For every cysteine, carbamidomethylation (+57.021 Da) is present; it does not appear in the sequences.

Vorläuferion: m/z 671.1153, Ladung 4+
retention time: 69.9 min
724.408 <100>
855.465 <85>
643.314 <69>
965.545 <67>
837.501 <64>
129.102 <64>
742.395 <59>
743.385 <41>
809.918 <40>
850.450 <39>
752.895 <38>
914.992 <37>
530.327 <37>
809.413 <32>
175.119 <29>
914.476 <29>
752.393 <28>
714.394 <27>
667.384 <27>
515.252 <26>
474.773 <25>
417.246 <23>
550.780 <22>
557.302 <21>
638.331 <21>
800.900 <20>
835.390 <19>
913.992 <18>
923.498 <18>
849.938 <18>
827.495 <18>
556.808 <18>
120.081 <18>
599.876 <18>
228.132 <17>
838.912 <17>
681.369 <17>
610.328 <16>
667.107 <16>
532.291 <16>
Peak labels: y1 +R = 175.119 | y3 +LE = 417.246 | y4 +I = 530.327 | y5 +H = 667.384 | y6 +G = 724.408 | y7 +L = 837.501 | y8 +Q = 965.545 | y14²⁺ = 849.938 | y15²⁺ +K = 913.992 | b5 = 515.252 | b6 +Q = 643.314 | b7 +V = 742.395 | b8 +L = 855.465 | b10²⁺ +KE = 556.808 | b11²⁺ +Y = 638.331 | b13²⁺ +LD = 752.393 | b14²⁺ +N = 809.413 | y8-NH3²⁺ = 474.773 | b13-H2O²⁺ = 743.385 | b14-NH3²⁺ = 800.900 | b15-NH3²⁺ = 850.450 | b16-NH3²⁺ = 914.476 | internal QV = 228.132 | b13²⁺ 13C = 752.895 | b14²⁺ 13C = 809.918
Peptide call: RGVSDQVLKEYLDNVQLGHILER - high
Elemental formula: C117H193N35O37
Precursor error: +0.9 ppm
Bonds covered: 16 of 22
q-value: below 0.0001
Neutral mass: 2680.432 Da
Stretches of unproven order: R1-D5, L12-D13, L21-E22

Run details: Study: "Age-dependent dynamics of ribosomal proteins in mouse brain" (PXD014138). The sample analysed here came from Mus musculus. Sample conditions: strain: CD-1 IGS. The protein sample was treated with trypsin for digestion. Run on Orbitrap Fusion.